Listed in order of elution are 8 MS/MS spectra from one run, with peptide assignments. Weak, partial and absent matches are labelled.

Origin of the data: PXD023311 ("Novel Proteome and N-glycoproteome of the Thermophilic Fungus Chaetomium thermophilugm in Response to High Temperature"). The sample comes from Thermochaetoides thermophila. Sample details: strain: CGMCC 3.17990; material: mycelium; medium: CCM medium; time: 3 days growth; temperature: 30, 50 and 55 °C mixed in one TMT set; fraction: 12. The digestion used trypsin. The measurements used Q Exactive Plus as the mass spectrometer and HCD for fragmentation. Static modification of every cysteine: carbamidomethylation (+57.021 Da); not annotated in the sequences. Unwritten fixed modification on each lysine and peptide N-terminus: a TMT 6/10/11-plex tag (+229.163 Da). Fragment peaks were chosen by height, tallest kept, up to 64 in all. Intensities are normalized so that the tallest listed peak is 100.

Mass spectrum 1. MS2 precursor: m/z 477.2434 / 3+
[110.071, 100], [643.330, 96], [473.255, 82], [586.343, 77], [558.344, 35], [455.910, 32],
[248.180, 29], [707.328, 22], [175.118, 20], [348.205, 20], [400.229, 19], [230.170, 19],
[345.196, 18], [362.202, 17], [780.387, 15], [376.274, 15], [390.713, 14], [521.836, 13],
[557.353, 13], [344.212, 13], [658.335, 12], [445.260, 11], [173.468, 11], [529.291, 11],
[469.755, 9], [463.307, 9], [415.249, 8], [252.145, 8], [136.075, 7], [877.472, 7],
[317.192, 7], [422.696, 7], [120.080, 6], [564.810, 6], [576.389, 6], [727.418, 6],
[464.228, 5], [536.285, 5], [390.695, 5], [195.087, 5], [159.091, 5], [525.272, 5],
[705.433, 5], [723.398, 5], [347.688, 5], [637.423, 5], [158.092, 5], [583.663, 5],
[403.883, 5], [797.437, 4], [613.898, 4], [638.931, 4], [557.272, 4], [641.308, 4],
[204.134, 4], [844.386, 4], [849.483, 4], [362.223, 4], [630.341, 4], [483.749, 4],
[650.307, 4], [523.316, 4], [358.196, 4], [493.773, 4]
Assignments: 110.07 -> H immonium, 158.09 -> y1-NH3, 159.09 -> W immonium, 175.12 -> y1, 195.09 -> internal HG, 230.17 -> intact tag, 317.19 -> y3, 345.20 -> b1, 362.20 -> b4 2+, 390.70 -> y7-CH4SO 2+, 390.71 -> b5 2+, 400.23 -> y4-CH4SO, 422.70 -> y7 2+, 445.26 -> a2, 455.91 -> precursor-CH4SO 3+, 464.23 -> y4, 473.26 -> b2, 483.75 -> b6 2+, 557.27 -> b7 2+, 558.34 -> a3, 586.34 -> b3, 643.33 -> y6-CH4SO, 650.31 -> y5, 707.33 -> y6, 723.40 -> b4, 780.39 -> y7-CH4SO, 844.39 -> y7
ID: DQIHGWM[Oxidation]AAR (near certain)
Calculated monoisotopic mass: 1428.7135 Da; Share of listed intensity explained: 69%; Order not fixed by the main ion series: none

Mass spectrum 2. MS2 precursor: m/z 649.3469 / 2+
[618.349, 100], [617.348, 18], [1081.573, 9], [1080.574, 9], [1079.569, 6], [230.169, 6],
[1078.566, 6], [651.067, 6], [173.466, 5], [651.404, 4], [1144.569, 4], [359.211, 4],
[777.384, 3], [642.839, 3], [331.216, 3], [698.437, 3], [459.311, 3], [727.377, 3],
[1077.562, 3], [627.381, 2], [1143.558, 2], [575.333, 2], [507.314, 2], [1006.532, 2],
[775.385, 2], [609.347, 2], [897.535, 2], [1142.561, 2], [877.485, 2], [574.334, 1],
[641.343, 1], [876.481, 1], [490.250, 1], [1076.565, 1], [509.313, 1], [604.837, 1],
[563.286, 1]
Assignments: 230.17 -> intact tag, 331.22 -> a1, 359.21 -> b1, 459.31 -> y2-CH4SO, 490.25 -> b2, 617.35 -> precursor-CH4SO 2+, 775.39 -> b5
ID: EMAVDM[Oxidation]K (very likely)
Calculated monoisotopic mass: 1296.6823 Da; Share of listed intensity explained: 16%; Order not fixed by the main ion series: A3-D5, M6-K7

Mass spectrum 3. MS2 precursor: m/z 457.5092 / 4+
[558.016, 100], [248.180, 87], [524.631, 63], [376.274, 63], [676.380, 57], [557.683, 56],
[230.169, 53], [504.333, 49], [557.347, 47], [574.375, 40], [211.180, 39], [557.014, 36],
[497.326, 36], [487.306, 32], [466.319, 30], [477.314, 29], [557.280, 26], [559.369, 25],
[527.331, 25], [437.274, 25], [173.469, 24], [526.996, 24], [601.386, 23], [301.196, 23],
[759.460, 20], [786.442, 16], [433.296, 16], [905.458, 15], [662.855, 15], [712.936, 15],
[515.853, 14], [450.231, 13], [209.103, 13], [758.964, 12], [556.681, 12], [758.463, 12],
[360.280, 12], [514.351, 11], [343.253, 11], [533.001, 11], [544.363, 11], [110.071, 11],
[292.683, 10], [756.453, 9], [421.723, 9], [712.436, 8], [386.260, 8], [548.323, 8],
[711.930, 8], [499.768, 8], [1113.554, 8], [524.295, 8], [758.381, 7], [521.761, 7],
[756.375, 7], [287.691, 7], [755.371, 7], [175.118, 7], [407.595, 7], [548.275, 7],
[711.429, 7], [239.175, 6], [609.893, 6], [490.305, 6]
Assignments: 110.07 -> H immonium, 230.17 -> intact tag, 292.68 -> y3-NH3 2+, 301.20 -> y3 2+, 376.27 -> y1, 421.72 -> b6 2+, 450.23 -> b7 2+, 487.31 -> y2-NH3, 499.77 -> b8 2+, 504.33 -> y2, 548.28 -> b9-H2O 2+, 557.28 -> b9 2+, 601.39 -> y3, 1113.55 -> b9
ID: AHSSMVGVDLPQK (near certain)
Calculated monoisotopic mass: 1826.0126 Da; Share of listed intensity explained: 24%; Order not fixed by the main ion series: A1-V6

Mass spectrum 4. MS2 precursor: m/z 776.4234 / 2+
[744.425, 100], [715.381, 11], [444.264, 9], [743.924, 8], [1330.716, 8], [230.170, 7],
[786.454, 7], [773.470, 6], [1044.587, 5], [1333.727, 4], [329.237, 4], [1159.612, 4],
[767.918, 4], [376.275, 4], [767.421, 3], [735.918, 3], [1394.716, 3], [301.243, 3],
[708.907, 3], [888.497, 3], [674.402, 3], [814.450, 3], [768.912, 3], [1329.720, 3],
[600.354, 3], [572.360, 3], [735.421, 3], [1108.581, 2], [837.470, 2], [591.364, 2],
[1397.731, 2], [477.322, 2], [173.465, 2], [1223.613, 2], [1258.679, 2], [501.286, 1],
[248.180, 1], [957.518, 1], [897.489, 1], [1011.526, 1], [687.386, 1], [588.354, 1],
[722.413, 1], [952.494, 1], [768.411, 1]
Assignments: 230.17 -> intact tag, 301.24 -> a1, 329.24 -> b1, 376.28 -> y1, 444.26 -> b2, 477.32 -> y2, 501.29 -> b3, 572.36 -> a4, 591.36 -> y3, 600.35 -> b4, 674.40 -> y4-CH4SO, 687.39 -> a5, 715.38 -> b5, 744.43 -> precursor-CH4SO 2+, 767.42 -> precursor-H2O 2+, 767.92 -> precursor-H2O 2+ iso1, 773.47 -> y5-CH4SO, 786.45 -> a6, 814.45 -> b6, 837.47 -> y5, 888.50 -> y6-CH4SO, 897.49 -> b7-CH4SO, 952.49 -> y6, 1011.53 -> b8-CH4SO, 1044.59 -> y8-CH4SO, 1108.58 -> y8, 1159.61 -> y9-CH4SO, 1223.61 -> y9
ID: VDGVDVM[Oxidation]NTK (near certain)
Calculated monoisotopic mass: 1550.8380 Da; Share of listed intensity explained: 80%; Order not fixed by the main ion series: none

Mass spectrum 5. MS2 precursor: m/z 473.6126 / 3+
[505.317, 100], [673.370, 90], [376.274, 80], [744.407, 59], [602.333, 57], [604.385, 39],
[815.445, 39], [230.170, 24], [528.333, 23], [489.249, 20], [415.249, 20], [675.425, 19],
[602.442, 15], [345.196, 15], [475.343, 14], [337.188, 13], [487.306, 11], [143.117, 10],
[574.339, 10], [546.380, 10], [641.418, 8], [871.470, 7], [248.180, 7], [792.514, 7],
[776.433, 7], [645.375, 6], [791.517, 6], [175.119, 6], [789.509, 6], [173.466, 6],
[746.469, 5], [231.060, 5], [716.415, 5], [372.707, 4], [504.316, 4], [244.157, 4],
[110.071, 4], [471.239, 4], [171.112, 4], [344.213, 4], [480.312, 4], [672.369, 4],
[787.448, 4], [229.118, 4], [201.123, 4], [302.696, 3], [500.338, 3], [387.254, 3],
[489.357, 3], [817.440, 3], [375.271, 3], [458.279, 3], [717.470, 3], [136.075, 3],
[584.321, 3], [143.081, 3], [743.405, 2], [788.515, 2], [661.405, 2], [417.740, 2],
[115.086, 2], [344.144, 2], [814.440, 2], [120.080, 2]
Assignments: 115.09 -> internal AA-CO, 143.08 -> internal AA, 143.12 -> internal AV-CO, 171.11 -> internal AV, 201.12 -> internal SL, 229.12 -> internal VE, 230.17 -> intact tag, 244.16 -> y2-H2O 2+, 302.70 -> y3 2+, 345.20 -> b1, 376.27 -> y1, 471.24 -> b3-H2O, 487.31 -> y2-H2O, 489.25 -> b3, 505.32 -> y2, 574.34 -> a4, 584.32 -> b4-H2O, 602.33 -> b4, 604.39 -> y3, 645.38 -> a5, 673.37 -> b5, 675.43 -> y4, 716.42 -> a6, 744.41 -> b6, 787.45 -> a7, 815.45 -> b7
ID: DGSLAAAVEK (near certain)
Calculated monoisotopic mass: 1417.8182 Da; Share of listed intensity explained: 73%; Order not fixed by the main ion series: G2-S3

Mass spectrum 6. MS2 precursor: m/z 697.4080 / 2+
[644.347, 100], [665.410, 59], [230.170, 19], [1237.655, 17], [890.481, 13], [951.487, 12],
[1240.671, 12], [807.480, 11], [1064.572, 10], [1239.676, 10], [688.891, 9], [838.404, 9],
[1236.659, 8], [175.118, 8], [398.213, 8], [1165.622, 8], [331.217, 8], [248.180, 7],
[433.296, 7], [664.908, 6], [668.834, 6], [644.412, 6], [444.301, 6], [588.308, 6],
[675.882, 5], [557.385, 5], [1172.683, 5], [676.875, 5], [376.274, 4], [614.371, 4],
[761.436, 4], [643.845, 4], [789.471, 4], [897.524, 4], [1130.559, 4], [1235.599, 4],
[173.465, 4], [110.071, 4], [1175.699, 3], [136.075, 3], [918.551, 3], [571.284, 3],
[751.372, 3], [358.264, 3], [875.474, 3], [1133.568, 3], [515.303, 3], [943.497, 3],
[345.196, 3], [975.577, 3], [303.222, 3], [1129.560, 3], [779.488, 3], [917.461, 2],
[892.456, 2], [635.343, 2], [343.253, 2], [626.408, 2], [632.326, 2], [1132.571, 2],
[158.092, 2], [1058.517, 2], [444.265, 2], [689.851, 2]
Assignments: 230.17 -> intact tag, 358.26 -> y1-H2O, 376.27 -> y1, 433.30 -> y2, 665.41 -> precursor-CH4SO 2+, 688.89 -> precursor-NH3 2+, 897.52 -> b7-CH4SO, 918.55 -> y7, 943.50 -> b7-H2O
ID: M[Oxidation]VSGIIDGK (toss-up)
Probable co-eluting peptide: TILSYPASTGR, 2+, precursor 697.89. Ions: 175.12 -> y1, 444.30 -> b2, 557.39 -> b3, 588.31 -> y6, 751.37 -> y7, 807.48 -> b5, 838.40 -> y8, 951.49 -> y9, 975.58 -> b7, 1064.57 -> y10

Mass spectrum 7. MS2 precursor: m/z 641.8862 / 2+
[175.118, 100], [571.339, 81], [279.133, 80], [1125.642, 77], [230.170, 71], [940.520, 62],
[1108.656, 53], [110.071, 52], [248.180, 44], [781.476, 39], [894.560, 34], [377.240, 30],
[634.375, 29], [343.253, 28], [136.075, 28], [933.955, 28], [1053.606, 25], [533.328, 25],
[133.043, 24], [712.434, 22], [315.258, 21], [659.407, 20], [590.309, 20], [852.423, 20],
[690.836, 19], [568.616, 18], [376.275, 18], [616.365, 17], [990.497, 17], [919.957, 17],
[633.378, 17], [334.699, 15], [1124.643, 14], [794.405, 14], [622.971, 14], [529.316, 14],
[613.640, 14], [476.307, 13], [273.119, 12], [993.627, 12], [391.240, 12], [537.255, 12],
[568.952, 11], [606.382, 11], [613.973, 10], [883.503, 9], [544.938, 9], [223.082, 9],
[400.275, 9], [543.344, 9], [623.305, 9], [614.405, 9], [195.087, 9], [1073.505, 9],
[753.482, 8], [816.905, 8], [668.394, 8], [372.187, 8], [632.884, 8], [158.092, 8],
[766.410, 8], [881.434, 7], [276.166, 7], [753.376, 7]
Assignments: 158.09 -> y1-NH3, 175.12 -> y1, 230.17 -> intact tag, 273.12 -> y2-NH3, 315.26 -> a1, 343.25 -> b1, 372.19 -> y3-NH3, 400.28 -> b2, 543.34 -> a4, 571.34 -> b4, 632.88 -> precursor-H2O 2+, 633.38 -> precursor-NH3 2+, 668.39 -> b5, 712.43 -> y6, 753.48 -> a6, 781.48 -> b6, 883.50 -> y8, 894.56 -> b7, 940.52 -> y9, 993.63 -> b8, 1108.66 -> b9
ID: LGGNPILVDR (near certain)
Calculated monoisotopic mass: 1281.7608 Da; Share of listed intensity explained: 42%; Order not fixed by the main ion series: G3-N4

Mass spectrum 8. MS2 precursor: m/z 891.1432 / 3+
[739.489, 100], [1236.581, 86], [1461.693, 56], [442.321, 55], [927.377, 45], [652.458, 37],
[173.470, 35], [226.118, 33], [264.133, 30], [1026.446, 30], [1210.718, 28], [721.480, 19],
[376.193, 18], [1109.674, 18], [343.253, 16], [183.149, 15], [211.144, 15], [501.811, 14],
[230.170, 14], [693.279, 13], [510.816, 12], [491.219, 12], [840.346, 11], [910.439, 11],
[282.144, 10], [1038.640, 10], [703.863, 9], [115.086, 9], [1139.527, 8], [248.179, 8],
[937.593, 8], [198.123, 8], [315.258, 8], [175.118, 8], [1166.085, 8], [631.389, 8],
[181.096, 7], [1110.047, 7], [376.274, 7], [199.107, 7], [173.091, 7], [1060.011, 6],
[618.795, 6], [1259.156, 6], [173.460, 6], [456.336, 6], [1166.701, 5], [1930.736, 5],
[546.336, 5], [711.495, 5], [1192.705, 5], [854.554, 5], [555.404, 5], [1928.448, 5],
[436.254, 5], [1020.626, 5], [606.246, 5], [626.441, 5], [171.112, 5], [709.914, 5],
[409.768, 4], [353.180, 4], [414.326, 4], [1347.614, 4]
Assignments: 171.11 -> internal PT-CO, 173.09 -> internal TA, 175.12 -> y1, 181.10 -> internal PT-H2O, 183.15 -> internal PL-CO, 198.12 -> internal PQ-CO, 199.11 -> internal PT, 211.14 -> internal PL, 226.12 -> internal PQ, 230.17 -> intact tag, 315.26 -> a1, 343.25 -> b1, 376.19 -> y3, 414.33 -> a2, 436.25 -> internal PQPI, 442.32 -> b2, 491.22 -> y4, 606.25 -> y5, 618.80 -> y11 2+, 652.46 -> b4, 693.28 -> y6, 711.50 -> a5, 721.48 -> b5-H2O, 739.49 -> b5, 840.35 -> y7, 927.38 -> y8, 937.59 -> b7, 1020.63 -> b8-H2O, 1026.45 -> y9, 1038.64 -> b8, 1109.67 -> b9, 1139.53 -> y10, 1192.71 -> b10-H2O, 1210.72 -> b10, 1236.58 -> y11, 1347.61 -> y12-NH3, 1461.69 -> y13
ID: LVPLSPTTATPQPIVSFSDDNSR (near certain)
Calculated monoisotopic mass: 2670.4068 Da; Share of listed intensity explained: 75%; Order not fixed by the main ion series: P3-L4, P6-T7, P11-Q12, N21-S22